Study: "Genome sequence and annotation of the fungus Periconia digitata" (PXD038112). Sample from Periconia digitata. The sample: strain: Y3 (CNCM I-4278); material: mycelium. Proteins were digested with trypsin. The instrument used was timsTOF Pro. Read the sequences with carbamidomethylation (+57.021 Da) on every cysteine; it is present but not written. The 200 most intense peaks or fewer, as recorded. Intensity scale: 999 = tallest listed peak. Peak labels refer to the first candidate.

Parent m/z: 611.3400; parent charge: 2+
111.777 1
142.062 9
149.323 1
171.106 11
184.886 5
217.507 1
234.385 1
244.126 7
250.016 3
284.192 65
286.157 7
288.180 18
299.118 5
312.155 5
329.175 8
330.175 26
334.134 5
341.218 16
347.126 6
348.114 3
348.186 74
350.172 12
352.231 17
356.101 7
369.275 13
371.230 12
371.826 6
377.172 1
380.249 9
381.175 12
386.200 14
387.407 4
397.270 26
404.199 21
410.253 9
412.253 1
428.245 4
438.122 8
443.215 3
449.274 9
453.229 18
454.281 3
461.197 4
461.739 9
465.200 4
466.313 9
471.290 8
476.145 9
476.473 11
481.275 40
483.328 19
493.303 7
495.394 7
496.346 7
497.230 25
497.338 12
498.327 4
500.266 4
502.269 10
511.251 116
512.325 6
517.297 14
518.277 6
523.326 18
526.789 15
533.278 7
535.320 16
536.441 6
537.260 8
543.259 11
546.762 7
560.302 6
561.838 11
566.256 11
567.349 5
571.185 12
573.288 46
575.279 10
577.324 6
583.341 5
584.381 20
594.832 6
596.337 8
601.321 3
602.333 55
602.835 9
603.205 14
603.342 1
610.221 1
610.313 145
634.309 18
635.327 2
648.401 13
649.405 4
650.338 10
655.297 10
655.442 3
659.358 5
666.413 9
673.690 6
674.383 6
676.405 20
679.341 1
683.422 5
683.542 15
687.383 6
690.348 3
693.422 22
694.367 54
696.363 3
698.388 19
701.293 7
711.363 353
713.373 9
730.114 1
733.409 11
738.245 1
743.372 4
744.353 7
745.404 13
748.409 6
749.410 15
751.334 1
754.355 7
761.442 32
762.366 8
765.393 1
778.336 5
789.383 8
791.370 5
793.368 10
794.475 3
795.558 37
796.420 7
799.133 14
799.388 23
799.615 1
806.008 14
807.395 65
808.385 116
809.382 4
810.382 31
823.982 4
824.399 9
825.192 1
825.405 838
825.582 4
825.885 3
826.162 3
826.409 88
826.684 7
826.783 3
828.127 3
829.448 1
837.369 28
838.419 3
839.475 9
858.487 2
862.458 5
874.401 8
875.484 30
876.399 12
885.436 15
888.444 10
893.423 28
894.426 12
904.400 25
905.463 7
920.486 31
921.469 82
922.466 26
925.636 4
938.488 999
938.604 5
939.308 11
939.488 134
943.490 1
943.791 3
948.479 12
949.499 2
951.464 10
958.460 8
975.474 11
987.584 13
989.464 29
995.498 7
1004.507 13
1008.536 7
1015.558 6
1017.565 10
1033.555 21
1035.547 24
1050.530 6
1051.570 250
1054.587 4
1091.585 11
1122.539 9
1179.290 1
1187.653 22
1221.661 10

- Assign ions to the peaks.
  348.19 y3 +SNK, 511.25 y4 +Y, 711.36 y6 +TV, 825.41 y7 +N, 938.49 y8 +I, 1051.57 y9 +I, 284.19 b3 +GLI, 244.13 y2-NH3, 330.18 y3-H2O, 807.40 y7-H2O, 808.39 y7-NH3, 404.20 y7-H2O^2+, 920.49 y8-H2O, 921.47 y8-NH3, 1033.56 y9-H2O, 693.42 b7-H2O, 602.33 precursor-H2O^2+, 341.22 int IIN, 428.25 int INTV, 602.84 precursor-H2O^2+ 13C, 603.34 precursor-H2O^2+ 13C2, 809.38 y7-NH3 13C, 922.47 y8-NH3 13C, 939.49 y8 13C

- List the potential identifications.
  GLIINTVYSNK
How sure: 0.99
Close rivals: none

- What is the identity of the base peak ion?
  m/z 938.488 is assigned as y8, that is, the last 8 residues (INTVYSNK), charge 1+.

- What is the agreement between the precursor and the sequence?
  The theoretical m/z is 611.3455, which gives an error of -9.0 ppm.

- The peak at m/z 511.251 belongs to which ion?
  That's y4 at m/z 511.251, in other words the last 4 residues (YSNK), charge 1+.

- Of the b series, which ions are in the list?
  b3.